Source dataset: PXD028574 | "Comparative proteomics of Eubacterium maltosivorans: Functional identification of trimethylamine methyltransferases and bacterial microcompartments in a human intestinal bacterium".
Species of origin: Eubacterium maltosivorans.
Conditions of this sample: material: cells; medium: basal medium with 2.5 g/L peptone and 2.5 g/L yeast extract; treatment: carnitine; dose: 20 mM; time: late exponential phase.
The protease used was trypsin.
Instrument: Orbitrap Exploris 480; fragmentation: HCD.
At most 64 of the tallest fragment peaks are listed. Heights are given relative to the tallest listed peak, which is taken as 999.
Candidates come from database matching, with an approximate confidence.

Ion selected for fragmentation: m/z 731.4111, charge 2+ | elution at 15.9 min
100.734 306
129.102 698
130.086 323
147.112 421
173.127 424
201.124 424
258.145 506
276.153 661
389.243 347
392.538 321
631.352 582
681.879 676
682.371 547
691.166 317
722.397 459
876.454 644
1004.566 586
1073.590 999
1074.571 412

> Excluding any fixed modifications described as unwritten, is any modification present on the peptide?
No reportable modification.

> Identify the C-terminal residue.
Lysine, K.

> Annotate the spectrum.
129.102 y1-H2O+, 130.086 y1-NH3+, 147.112 y1+, 173.127 a2+, 201.124 b2+, 258.145 y2-H2O+, 276.153 y2+, 389.243 y3+, 631.352 y12++, 681.879 y13++, 722.397 prec-H2O++, 876.454 y8+, 1004.566 y9+, 1073.590 b11+

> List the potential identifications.
VTSGLKDTSALIEK
Estimated probability: 0.99
Competing matches: none found

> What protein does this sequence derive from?
Glutamine--fructose-6-phosphate aminotransferase [isomerizing] (glmS, A0A4P9CAF1), residues 433 to 446.

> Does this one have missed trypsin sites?
Uncut after K6; total 1.